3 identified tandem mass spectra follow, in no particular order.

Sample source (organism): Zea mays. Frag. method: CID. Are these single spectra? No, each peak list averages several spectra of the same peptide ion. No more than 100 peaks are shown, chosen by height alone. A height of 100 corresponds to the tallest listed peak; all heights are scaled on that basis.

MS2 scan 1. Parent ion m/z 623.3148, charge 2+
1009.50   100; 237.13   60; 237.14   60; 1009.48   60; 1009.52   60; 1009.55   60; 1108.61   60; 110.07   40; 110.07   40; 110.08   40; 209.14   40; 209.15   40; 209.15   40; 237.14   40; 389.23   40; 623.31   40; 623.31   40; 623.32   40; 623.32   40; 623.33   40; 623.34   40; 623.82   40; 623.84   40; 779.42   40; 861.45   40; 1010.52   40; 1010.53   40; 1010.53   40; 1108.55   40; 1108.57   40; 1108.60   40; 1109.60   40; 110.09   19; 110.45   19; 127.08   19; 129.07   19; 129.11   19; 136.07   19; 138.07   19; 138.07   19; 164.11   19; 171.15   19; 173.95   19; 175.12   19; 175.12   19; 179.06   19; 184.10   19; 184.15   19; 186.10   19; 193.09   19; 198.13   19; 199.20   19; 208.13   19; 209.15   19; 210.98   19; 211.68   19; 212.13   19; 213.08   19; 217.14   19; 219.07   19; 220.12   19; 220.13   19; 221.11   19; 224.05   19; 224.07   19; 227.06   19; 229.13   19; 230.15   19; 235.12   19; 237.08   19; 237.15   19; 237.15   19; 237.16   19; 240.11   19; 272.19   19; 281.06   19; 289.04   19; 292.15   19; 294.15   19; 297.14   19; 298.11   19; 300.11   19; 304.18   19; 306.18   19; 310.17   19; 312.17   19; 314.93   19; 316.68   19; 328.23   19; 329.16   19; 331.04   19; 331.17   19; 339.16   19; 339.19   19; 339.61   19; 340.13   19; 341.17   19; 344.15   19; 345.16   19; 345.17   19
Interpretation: HVETFNELTR (prob. 0.99)
Explained peaks:
y1	175.12
y5^2	316.68
y6	779.42
y8	1009.50
y9	1108.57
b2	237.14
a2	209.14
precursor^2	623.32
imm H	110.07
y8 13C	1010.52

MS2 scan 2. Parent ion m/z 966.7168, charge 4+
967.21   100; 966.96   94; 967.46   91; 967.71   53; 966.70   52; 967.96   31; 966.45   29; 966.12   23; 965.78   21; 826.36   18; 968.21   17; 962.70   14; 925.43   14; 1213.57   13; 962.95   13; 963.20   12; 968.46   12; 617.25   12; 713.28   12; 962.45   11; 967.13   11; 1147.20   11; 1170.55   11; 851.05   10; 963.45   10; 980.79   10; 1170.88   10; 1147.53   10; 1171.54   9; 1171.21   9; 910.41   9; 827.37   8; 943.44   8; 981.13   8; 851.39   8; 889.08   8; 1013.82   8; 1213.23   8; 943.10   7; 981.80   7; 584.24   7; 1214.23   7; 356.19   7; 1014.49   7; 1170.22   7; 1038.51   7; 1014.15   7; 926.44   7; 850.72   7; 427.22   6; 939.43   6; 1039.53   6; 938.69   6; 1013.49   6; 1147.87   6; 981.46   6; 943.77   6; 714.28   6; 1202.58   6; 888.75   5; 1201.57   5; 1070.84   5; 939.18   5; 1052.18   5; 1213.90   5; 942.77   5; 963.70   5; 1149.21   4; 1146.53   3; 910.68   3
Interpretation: INQATQSPHIVMC[Carbamidomethyl]HQSFYHNGVIYLVLEYMDR (prob. 0.90)
Explained peaks:
y4	584.24
y5	713.28
y6	826.36
y7	925.43
y8	1038.51
y9	1201.57
y28^3	1146.53
y29^3	1170.22
b3	356.19
b4	427.22
b22^3	850.72
b24^3	942.77
b26^3	1013.49
precursor-NH3^4	962.45
precursor^4	966.70
y5 13C	714.28
y6 13C	827.37
b22^3 13C	851.05
b22^3 13C2	851.39
y7 13C	926.44
b24^3 13C	943.10
b24^3 13C2	943.44
b24^3 13C3	943.77
precursor-NH3^4 13C	962.70
precursor-NH3^4 13C2	962.95
precursor-NH3^4 13C3	963.20
precursor^4 13C	966.96
precursor^4 13C2	967.21
precursor^4 13C3	967.46
b26^3 13C	1013.82
b26^3 13C2	1014.15
b26^3 13C3	1014.49
y8 13C	1039.53
y29^3 13C	1170.55
y29^3 13C2	1170.88
y29^3 13C3	1171.21
y9 13C	1202.58

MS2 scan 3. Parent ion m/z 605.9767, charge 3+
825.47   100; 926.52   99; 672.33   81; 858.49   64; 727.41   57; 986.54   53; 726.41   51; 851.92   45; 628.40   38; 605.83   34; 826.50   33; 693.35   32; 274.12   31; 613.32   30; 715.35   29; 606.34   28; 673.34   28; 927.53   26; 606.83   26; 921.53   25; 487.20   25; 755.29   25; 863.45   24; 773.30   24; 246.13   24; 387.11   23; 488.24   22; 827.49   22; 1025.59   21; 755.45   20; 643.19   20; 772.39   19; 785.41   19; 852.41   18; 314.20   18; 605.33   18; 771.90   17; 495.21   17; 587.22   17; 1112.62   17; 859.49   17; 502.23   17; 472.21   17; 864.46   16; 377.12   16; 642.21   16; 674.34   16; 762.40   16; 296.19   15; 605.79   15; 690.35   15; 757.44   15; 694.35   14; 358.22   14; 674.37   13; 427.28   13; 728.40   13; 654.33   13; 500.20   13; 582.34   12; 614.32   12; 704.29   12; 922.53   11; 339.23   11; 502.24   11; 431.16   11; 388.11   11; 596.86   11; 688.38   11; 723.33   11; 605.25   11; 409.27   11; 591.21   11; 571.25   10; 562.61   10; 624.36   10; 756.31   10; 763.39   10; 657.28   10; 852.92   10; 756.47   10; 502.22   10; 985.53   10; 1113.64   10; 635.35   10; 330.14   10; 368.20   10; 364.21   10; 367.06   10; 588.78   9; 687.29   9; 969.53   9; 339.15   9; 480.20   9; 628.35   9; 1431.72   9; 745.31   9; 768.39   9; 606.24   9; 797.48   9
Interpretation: IC[Carbamidomethyl]IDDSSVTVLEHSLK (prob. 0.99)
Explained peaks:
y5	613.32
y6	726.41
y7	825.47
y8	926.52
y9	1025.59
y10	1112.62
y13^2	715.35
y14^2	771.90
y15^2	851.92
b2	274.12
b4	502.23
b6	704.29
y14-NH3^2	763.39
b7-H2O	773.30
a2	246.13
internal TVL-H2O	296.19
internal TVL	314.20
y5 13C	614.32
y14^2 13C	772.39
y15^2 13C	852.41
y15^2 13C2	852.92
y8 13C	927.53
y10 13C	1113.64